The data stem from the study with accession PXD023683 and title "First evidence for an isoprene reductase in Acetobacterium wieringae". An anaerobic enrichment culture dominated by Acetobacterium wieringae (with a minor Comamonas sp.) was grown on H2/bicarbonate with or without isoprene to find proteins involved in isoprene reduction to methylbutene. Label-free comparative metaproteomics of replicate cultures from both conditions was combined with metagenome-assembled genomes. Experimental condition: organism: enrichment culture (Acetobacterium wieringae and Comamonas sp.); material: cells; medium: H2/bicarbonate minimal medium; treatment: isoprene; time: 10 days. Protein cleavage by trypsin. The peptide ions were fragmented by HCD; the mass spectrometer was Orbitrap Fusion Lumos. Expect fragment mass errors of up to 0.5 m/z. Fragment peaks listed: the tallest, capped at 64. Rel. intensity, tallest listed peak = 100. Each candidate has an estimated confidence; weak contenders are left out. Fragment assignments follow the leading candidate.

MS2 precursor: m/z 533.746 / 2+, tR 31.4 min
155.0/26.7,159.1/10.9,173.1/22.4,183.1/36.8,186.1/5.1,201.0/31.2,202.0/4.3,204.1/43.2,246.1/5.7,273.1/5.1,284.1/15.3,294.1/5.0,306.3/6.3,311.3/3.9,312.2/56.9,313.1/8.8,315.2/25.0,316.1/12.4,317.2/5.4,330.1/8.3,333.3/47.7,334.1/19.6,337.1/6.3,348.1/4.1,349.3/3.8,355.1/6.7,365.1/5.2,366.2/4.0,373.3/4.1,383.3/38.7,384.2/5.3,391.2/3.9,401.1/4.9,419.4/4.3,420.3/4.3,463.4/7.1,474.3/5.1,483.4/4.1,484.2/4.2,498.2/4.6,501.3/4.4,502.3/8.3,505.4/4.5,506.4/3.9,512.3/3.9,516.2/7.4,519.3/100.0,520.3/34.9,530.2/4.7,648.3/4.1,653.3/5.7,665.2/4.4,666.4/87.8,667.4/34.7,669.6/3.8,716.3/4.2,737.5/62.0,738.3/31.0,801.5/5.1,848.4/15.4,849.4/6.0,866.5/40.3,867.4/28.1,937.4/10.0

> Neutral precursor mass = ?
Applying (m/z − 1.00728) × 2 yields 1065.477 Da.

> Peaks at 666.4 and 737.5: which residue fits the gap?
The residue mass of alanine (A) is 71.0, which matches the gap of 71.1.

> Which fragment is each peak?
* 159.1 = immonium W
* 173.1 = a2
* 183.1 = b2-18
* 186.1 = y2-18
* 201.0 = b2
* 204.1 = y2
* 312.2 = b3-18
* 315.2 = y3-18
* 330.1 = b3
* 333.3 = y3
* 383.3 = b4-18
* 384.2 = b4-18 M+1
* 501.3 = y4-18
* 502.3 = y4-17
* 519.3 = y4
* 520.3 = y4 M+1
* 530.2 = b5-18
* 648.3 = y5-18
* 666.4 = y5
* 667.4 = y5 M+1
* 716.3 = b6-18
* 737.5 = y6
* 738.3 = y6 M+1
* 848.4 = y7-18
* 866.5 = y7
* 867.4 = y7 M+1
* 937.4 = y8

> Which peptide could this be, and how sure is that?
EAEAFWEGK - 0.99